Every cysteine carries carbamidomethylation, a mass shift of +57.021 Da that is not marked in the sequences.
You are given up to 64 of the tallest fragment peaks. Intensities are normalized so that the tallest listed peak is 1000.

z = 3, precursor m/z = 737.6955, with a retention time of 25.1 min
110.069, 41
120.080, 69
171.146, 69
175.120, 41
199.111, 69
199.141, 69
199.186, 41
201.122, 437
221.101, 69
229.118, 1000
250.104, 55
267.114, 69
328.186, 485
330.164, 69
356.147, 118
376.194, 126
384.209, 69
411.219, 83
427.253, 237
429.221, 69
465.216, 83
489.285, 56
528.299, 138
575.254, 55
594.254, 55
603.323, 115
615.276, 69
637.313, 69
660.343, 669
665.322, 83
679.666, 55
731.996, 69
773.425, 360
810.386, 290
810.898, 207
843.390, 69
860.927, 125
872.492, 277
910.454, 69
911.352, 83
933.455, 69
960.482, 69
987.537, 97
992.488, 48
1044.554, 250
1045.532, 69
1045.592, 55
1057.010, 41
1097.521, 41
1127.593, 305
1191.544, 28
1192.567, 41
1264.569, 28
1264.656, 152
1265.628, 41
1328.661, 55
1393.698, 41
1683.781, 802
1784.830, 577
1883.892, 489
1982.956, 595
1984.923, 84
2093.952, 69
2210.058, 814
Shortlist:
#1 VEVVTPEEHM(+15.99)GDVIGNLNSR | 0.99
PTMs: oxidation on M10
Monoisotopic mass: 2210.0637 Da
Mass error: +0.4 ppm
Share of listed intensity explained: 63%
Backbone bonds with an ion: 14 of 19
Order not fixed by the main ion series: V1-E2, P6-E8, H9-M10, N18-S19
Peaks accounted for: 175.120 is y1 | 376.194 is y3 | 489.285 is y4 | 603.323 is y5 | 660.343 is y6 | 773.425 is y7 | 872.492 is y8 | 987.537 is y9 | 1044.554 is y10 | 1328.661 is y12 | 1683.781 is y15 | 1784.830 is y16 | 1883.892 is y17 | 1982.956 is y18 | 229.118 is b2 | 328.186 is b3 | 427.253 is b4 | 528.299 is b5 | 933.455 is y17-H2O++ | 201.122 is a2 | 356.147 is int(PEE) | 110.069 is imm H

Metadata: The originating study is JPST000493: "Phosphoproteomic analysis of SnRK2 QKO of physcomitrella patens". The sample: organism: Physcomitrella patens. The peptides come from proteins digested with trypsin. Measurements were performed with TripleTOF 5600 as the instrument.